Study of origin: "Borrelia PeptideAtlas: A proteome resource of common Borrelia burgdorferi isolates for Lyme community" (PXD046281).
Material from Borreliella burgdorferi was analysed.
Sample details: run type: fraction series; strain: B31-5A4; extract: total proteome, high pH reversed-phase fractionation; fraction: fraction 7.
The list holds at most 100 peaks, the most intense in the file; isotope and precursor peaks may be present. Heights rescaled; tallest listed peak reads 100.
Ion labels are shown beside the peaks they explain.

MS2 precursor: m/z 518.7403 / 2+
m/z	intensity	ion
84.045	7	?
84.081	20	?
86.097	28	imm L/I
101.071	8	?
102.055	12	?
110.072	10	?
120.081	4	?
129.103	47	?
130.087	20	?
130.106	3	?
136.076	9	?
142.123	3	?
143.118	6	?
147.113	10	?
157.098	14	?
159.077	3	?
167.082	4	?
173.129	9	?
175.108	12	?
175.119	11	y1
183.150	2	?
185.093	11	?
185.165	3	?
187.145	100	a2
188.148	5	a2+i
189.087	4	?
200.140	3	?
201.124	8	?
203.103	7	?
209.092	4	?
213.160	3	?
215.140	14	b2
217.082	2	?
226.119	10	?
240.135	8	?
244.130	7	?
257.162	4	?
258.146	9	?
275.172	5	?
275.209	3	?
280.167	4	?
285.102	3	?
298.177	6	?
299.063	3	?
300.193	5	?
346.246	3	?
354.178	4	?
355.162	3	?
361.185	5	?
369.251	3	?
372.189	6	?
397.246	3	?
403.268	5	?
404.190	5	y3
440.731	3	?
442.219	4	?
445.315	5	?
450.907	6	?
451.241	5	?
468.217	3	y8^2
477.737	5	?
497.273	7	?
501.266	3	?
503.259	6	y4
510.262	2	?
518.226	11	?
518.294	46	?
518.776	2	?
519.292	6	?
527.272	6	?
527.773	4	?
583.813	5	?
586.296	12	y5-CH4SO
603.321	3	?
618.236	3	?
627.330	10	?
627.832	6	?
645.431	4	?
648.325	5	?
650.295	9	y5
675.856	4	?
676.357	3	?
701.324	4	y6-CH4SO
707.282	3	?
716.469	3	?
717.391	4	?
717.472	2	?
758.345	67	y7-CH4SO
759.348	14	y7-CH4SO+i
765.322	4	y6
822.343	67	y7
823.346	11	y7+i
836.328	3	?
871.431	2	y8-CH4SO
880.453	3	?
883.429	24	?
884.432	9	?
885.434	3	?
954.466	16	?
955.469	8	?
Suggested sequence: TIGDM(+15.99)VNDR (confidence 99%)
Mods: oxidation on M5
Error: +0.5 ppm
Neutral mass: 1035.466 Da
Order taken from the database: N7-D8